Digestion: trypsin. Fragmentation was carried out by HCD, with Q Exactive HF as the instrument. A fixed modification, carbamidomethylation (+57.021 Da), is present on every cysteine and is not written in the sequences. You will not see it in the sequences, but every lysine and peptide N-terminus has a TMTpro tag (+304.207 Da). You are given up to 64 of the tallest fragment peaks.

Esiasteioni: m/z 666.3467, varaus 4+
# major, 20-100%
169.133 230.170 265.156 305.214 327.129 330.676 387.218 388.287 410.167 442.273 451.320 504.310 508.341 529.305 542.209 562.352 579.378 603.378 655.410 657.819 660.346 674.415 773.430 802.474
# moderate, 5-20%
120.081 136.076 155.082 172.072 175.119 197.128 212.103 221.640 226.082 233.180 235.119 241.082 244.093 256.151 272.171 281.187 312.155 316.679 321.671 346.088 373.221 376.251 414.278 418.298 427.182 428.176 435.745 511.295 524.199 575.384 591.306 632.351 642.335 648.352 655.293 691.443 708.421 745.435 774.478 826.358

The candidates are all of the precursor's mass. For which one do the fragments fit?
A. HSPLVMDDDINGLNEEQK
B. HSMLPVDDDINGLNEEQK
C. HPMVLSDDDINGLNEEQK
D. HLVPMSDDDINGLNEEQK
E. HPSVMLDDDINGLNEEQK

It is B, HSMLPVDDDINGLNEEQK. The b and y ion matches total 8 for A, 13 for B, 6 for C, 6 for D and 6 for E.

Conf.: secure
Peak identities: 451.320 (y1+), 579.378 (y2+), 708.421 (y3+), 442.273 (b1+), 221.640 (b1++), 529.305 (b2+), 265.156 (b2++), 660.346 (b3+), 330.676 (b3++), 773.430 (b4+), 387.218 (b4++), 435.745 (b5++), 657.819 (b9++), 562.352 (y2-NH3+), 511.295 (b2-H2O+), 256.151 (b2-H2O++), 642.335 (b3-H2O+), 321.671 (b3-H2O++), 591.306 (b8-H2O++), 414.278 (a1+), 632.351 (a3+), 745.435 (a4+), 169.133 (internal PV-CO), 172.072 (internal NG), 197.128 (internal PV), 226.082 (internal NE-H2O), 244.093 (internal NE), 312.155 (internal PVD), 346.088 (internal DDD), 427.182 (internal PVDD), 542.209 (internal PVDDD), 655.293 (internal PVDDDI), 305.214 (tag ion)